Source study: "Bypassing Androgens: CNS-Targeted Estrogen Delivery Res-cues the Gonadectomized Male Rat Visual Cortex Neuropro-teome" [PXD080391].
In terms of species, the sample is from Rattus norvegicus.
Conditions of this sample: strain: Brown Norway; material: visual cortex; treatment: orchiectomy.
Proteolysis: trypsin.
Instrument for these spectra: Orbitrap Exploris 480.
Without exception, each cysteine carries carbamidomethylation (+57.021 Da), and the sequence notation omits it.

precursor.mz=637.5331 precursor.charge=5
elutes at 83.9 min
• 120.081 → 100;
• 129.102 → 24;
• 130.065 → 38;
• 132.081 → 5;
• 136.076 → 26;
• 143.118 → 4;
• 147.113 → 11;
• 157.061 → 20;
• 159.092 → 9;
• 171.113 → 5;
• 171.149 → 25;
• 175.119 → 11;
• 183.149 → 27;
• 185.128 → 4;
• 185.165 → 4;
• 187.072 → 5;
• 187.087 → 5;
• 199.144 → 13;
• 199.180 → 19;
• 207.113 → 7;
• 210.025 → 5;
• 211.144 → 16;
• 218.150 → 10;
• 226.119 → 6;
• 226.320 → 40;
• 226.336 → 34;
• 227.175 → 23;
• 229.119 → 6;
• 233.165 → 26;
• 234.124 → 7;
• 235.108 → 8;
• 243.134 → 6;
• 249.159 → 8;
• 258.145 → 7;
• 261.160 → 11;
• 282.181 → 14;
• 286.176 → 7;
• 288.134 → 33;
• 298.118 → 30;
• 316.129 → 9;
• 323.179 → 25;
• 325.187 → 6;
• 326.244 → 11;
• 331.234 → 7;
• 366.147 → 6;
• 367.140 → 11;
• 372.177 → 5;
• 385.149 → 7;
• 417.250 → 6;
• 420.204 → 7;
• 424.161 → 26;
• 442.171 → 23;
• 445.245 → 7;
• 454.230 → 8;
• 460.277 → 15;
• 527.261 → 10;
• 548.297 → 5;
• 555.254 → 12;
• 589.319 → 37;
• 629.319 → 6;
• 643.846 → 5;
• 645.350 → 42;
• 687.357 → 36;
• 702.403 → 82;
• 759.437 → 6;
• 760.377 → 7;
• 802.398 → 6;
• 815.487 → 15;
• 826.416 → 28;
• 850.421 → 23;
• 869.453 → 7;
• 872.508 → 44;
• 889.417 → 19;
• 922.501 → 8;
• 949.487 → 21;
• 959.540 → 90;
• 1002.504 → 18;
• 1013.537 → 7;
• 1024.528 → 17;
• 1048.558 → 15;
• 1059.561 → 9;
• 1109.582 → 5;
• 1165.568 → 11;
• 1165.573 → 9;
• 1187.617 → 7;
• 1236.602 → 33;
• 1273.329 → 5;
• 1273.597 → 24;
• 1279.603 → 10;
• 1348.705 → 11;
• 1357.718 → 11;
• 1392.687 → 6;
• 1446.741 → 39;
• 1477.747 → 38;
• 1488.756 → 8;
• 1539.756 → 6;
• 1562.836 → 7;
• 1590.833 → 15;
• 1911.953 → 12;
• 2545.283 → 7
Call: VVSMDKNLHPLNELFPLAYIEDPKMNR (confidence 0.99)
Elemental formula: C143H227N37O41S2 | Theoretical neutral mass: 3182.6257 Da | Mass error: +1.1 ppm | Share of listed intensity explained: 31% | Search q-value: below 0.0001 | Order taken from the database: M4-H9, P10-N12, P16-L17, M25-N26
Peak labels: {"Imm-F": 120.081, "Imm-Y": 136.076, "a_2": 171.149, "y_1": 175.119, "b_2": 199.144, "int(PLA)": 282.181, "b_3": 286.176, "y_5++": 323.179, "int(PLN)": 325.187, "y_6-NH3++": 372.177, "y_3": 420.204, "int(PLAY)": 445.245, "int(PLNE)": 454.230, "y_4": 548.297, "y_5": 645.350, "y_6": 760.377, "b_15++": 869.453, "y_7": 889.417, "y_8": 1002.504, "b_9": 1024.528, "y_9": 1165.568, "y_10": 1236.602, "b_12": 1348.705, "y_12": 1446.741, "b_13": 1477.747, "a_14": 1562.836, "b_14": 1590.833}
Apparently also in the isolation window: EWSGLLEELAK (2+, m/z 637.83): y_1 147.113, y_2 218.150, b_2 316.129, y_3 331.234, y_4 460.277, y_5 589.319, y_6 702.403, y_7 815.487, y_8 872.508, y_9 959.540